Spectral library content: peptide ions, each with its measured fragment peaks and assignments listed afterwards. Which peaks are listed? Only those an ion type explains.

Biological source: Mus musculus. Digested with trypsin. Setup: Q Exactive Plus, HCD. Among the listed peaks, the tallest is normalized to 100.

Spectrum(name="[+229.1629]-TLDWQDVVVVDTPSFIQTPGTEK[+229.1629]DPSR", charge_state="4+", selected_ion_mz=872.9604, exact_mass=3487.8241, mzs=[359.202, 988.488, 559.326, 230.169, 1087.557, 120.080, 944.996, 159.091, 745.404, 244.092, 1215.646, 175.118, 1186.625, 171.148, 332.159, 199.143, 444.299, 187.107, 995.521, 314.148, 217.081, 1053.034, 215.102, 857.447, 185.091, 167.081, 608.327, 1102.562, 430.170], intensities=[100, 83, 63, 36, 35, 30, 29, 27, 25, 24, 23, 22, 17, 17, 14, 14, 13, 13, 12, 12, 12, 11, 11, 11, 11, 11, 10, 9, 9], ann=["y(3)", "b(6)", "b(3)", "cleaved tag", "b(7)", "imm. F", "y(15)++", "imm. W", "b(4)", "int. QD", "y(9)", "y(1)", "b(8)", "int. VV-CO", "int. PSF", "int. VV", "b(2)", "int. DV-CO", "y(16)++", "int. PSF-H2O", "int. DT", "y(17)++", "int. DV", "int. PGTEK[+229.1629]D", "int. PS", "int. PS-H2O", "y(9)++", "y(18)++", "int. DWQ"])
Confidence in the match: very strong

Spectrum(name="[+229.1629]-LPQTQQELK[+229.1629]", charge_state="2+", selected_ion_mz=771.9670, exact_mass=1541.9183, mzs=[230.169, 343.253, 315.258, 1200.675, 376.274, 489.358, 226.118, 618.400, 746.458, 975.563, 601.343, 600.840, 327.166, 568.366, 1054.565, 309.156, 230.114, 728.450, 212.103], intensities=[100, 53, 40, 31, 20, 13, 11, 9, 8, 6, 6, 5, 4, 4, 4, 3, 3, 3, 3], ann=["cleaved tag", "b(1)", "a(1)", "y(8)", "y(1)", "y(2)", "int. PQ", "y(3)", "y(4)", "y(6)", "y(8)++ 13C", "y(8)++", "int. PQT", "b(3)", "b(7)", "int. PQT-H2O", "int. QT", "y(4)-H2O", "int. QT-H2O"])
Confidence in the match: very strong

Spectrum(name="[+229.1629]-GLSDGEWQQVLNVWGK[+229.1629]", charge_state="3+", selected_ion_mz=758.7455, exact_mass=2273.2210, mzs=[788.394, 159.091, 619.373, 433.295, 230.169, 974.473, 602.332, 315.143, 376.274, 1102.530, 228.133, 832.482, 760.399, 257.123, 101.071, 718.441, 659.352, 945.566, 1230.588, 200.138, 946.474], intensities=[100, 85, 78, 60, 26, 26, 20, 18, 17, 17, 17, 17, 13, 13, 12, 12, 11, 10, 9, 8, 7], ann=["b(6)", "imm. W", "y(3)", "y(2)", "cleaved tag", "b(7)", "b(4)", "int. WQ", "y(1)", "b(8)", "int. QV", "y(5)", "a(6)", "int. QQ", "imm. Q", "y(4)", "b(5)", "y(6)", "b(9)", "int. QV-CO", "a(7)"])
Confidence in the match: very strong

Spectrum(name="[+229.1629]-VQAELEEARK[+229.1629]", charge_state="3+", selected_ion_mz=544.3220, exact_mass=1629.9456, mzs=[230.170, 376.275, 302.210, 657.375, 102.055, 329.238, 651.863, 457.296, 366.731, 487.794, 301.243, 770.458, 528.333, 586.387, 899.503, 643.352], intensities=[100, 49, 30, 30, 18, 14, 14, 14, 13, 11, 10, 9, 9, 9, 9, 6], ann=["cleaved tag", "y(1)", "y(3)++", "b(4)", "imm. E", "b(1)", "y(9)++", "b(2)", "y(4)++", "y(6)++", "a(1)", "b(5)", "b(3)", "y(3)-NH3", "b(6)", "y(9)-NH3++"])
Confidence in the match: very strong